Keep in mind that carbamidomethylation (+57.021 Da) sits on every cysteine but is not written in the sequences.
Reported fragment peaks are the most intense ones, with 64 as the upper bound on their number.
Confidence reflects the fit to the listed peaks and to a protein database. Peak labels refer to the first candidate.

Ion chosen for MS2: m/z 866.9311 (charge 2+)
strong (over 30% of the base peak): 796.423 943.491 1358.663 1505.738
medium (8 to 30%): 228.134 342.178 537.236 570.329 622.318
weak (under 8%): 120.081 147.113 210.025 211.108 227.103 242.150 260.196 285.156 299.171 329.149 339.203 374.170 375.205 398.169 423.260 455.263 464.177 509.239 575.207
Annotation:
147.11,y1 +K
260.20,y2 +L
423.26,y3 +Y
570.33,y4 +F
796.42,y6 +PE
943.49,y7 +F
1358.66,y11
1505.74,y12 +F
228.13,b2 +VQ
375.21,b3 +F
211.11,b2-NH3
227.10,internal-PE
374.17,internal-FPE
464.18,internal-FSND
537.24,internal-PEFY
120.08,imm. F
Likeliest peptide: VQFSNDVFPEFYLK
Assignment confidence: almost certain
Other candidates: none
Formula: C84H117N17O23
Theoretical neutral mass: 1731.8508 Da
Error: -1.8 ppm
Explained intensity: 90%
Bond coverage: 8 of 13
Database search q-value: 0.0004
Taxon: Homo sapiens
Neutral mass: 1731.848 Da
Peptide ends: one end was not made by the enzyme
Residues whose order the peaks leave open: V1-Q2, S4-V7, P9-E10

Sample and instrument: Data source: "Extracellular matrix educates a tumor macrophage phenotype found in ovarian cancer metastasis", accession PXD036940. The origin of the sample is Homo sapiens. Decellularized tissue sections; ECM enriched, solubilized in 8 M urea, reduced, alkylated, Lys-C and trypsin digested; label-free nanoUPLC-MS/MS (Orbitrap), Mascot search. Experimental condition: clinical group: ovarian cancer metastasis; extract: ECM enrichment, urea solubilization, trypsin digest. Digested with trypsin. Spectrometer: Q Exactive.